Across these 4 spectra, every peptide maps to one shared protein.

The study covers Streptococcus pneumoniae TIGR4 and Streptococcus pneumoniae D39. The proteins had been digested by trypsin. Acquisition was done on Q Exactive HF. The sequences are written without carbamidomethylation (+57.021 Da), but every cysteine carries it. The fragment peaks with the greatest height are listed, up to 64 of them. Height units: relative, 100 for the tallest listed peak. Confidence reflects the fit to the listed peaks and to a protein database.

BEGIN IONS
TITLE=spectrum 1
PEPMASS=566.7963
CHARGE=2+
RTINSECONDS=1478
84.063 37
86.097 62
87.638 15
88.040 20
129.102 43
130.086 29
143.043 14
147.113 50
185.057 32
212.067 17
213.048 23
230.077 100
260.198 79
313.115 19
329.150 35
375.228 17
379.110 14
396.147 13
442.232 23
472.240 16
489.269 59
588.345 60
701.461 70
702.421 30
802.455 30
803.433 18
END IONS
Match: DNTTLVNDIK - 0.99
Assigned peaks: 86.097 immonium L/I | 88.040 a1 | 129.102 y1-H2O | 130.086 y1-NH3 | 147.113 y1 | 212.067 b2-H2O | 213.048 b2-NH3 | 230.077 b2 | 260.198 y2 | 313.115 b3-H2O | 375.228 y3 | 442.232 internal LVND | 472.240 y4-NH3 | 489.269 y4 | 588.345 y5 | 802.455 y7

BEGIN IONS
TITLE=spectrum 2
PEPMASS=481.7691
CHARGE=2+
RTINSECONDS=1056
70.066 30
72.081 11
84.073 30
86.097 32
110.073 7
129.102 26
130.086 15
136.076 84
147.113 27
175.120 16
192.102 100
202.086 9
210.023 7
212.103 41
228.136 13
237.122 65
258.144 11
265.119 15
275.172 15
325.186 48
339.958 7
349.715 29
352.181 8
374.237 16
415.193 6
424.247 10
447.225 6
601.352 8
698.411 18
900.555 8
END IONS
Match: YTPNIVQK - 0.98
Assigned peaks: 70.066 immonium P | 72.081 immonium V | 86.097 immonium L/I | 129.102 y1-H2O | 130.086 y1-NH3 | 136.076 immonium Y | 147.113 y1 | 212.103 internal PN | 228.136 internal NI | 237.122 a2 | 258.144 y2-NH3 | 265.119 b2 | 275.172 y2 | 325.186 internal PNI | 349.715 y6++ | 374.237 y3 | 698.411 y6

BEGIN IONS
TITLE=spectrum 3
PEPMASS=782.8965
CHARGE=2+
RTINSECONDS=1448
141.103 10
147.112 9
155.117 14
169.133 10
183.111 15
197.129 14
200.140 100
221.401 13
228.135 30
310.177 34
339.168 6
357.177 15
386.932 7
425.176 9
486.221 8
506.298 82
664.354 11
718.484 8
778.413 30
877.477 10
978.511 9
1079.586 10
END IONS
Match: NIEETTVNGTPVYK - 0.99
Assigned peaks: 147.112 y1 | 169.133 internal PV-CO | 197.129 internal PV | 200.140 a2 | 228.135 b2 | 310.177 y2 | 339.168 b3-H2O | 357.177 b3 | 486.221 b4 | 506.298 y4 | 778.413 y7 | 877.477 y8 | 1079.586 y10

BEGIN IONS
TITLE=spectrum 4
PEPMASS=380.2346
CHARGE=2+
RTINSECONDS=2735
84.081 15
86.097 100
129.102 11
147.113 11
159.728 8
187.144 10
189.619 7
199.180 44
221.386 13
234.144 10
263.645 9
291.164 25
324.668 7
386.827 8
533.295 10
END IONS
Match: LIEIGSK - 0.98
Assigned peaks: 84.081 immonium K-NH3 | 86.097 immonium L/I | 129.102 y1-H2O | 147.113 y1 | 199.180 a2 | 234.144 y2 | 291.164 y3 | 533.295 y5

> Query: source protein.
Zinc metalloprotease ZmpB (zmpB, Q9L7Q2, Streptococcus pneumoniae).